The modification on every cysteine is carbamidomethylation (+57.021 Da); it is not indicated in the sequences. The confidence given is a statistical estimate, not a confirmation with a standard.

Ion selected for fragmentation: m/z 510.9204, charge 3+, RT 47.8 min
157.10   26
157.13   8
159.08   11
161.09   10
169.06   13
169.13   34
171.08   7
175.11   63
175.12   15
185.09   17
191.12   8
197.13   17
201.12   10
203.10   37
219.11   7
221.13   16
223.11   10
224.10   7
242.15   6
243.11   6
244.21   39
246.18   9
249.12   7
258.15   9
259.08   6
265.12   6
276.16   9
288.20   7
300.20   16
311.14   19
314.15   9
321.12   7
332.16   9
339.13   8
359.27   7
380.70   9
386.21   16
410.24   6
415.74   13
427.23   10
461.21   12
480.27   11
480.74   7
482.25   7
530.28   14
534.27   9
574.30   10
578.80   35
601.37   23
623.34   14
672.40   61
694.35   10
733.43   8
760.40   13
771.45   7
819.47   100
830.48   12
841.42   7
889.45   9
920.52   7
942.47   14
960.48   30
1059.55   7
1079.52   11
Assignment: EGTSPVAEHISFEK
ID confidence: very strong, 99%
Next best: n/a
Chemical formula: C67H103N17O24; Share of listed intensity explained: 20%; Backbone bonds with an ion: 7 of 13; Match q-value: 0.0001; Protein: Thioredoxin (EHI_017000, C4MAK2); Location: 112-125; Precursor neutral mass: 1529.739 Da; Residues the ladder does not order: E1-S4, I10-F12, E13-K14
Annotated peaks: 159.08 = a2 | 169.06 = b2-H2O | 258.15 = y2-H2O | 276.16 = y2 | 380.70 = y6++ | 480.74 = y8++ | 530.28 = y9++ | 578.80 = y10++ | 623.34 = y5 | 760.40 = y6 | 889.45 = y7 | 942.47 = y8-H2O | 960.48 = y8 | 1059.55 = y9

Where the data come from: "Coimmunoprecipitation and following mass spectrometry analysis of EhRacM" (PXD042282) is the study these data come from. Organism(s): Entamoeba histolytica HM-1:IMSS. Sample conditions: strain: HM-1:IMSS; material: trophozoites; genotype: HA-EhRacM overexpression; treatment: DSP crosslinking; medium: BIS medium; extract: anti-HA co-immunoprecipitation eluate. The protease here was trypsin. Acquisition instrument: Orbitrap Fusion Lumos.